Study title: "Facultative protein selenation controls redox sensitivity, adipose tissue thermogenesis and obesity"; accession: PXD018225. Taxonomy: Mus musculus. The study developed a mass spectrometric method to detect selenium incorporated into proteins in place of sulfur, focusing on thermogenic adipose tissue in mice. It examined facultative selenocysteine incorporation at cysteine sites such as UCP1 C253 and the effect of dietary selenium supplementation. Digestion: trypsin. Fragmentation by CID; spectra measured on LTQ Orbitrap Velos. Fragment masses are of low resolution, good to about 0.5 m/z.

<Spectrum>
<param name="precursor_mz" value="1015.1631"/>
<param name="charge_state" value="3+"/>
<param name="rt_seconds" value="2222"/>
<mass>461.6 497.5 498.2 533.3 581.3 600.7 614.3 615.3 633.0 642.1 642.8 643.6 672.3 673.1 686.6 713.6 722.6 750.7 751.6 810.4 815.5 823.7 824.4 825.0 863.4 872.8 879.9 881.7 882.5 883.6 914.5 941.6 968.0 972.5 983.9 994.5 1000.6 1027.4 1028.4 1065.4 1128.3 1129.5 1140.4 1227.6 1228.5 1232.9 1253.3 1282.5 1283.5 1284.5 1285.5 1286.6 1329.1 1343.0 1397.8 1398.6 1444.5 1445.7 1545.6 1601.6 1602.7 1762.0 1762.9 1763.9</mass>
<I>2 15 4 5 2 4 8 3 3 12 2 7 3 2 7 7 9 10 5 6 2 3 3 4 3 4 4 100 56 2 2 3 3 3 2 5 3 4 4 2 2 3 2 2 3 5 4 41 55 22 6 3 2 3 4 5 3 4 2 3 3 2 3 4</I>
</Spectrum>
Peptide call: (tmt)-K(tmt)QYDAYGSAGFDPGTSSSGQGYWR
Reliability: 99%
Runners-up: nothing close
Modifications: a TMT 6/10/11-plex tag on the N-terminus and a TMT 6/10/11-plex tag on K1
Molecular formula: C130[13C]8H197N33[15N]2O43
Calculated mass: 3042.4514 Da
Precursor mass error: +5.3 ppm
Matched intensity: 40%
Cleavages seen: 8 of 23
Source protein: DnaJ homolog subfamily A member 3, mitochondrial (Dnaja3, Q99M87)
Residues: 152-175
Order not shown by the fragments: K1-D4, A5-Y6, G7-A9, F11-D12, P13-G14, S16-Q20, G21-R24
Interpreted peaks: y4 581.3, y9 1027.4, y10 1128.3, y12 1282.5, y12^2 642.1, y15 1601.6, b4^2 497.5, b6 1227.6, b6^2 614.3, b10^2 750.7, b12 1762.0, b12^2 881.7, y15 isotope 1602.7, b12 isotope 1762.9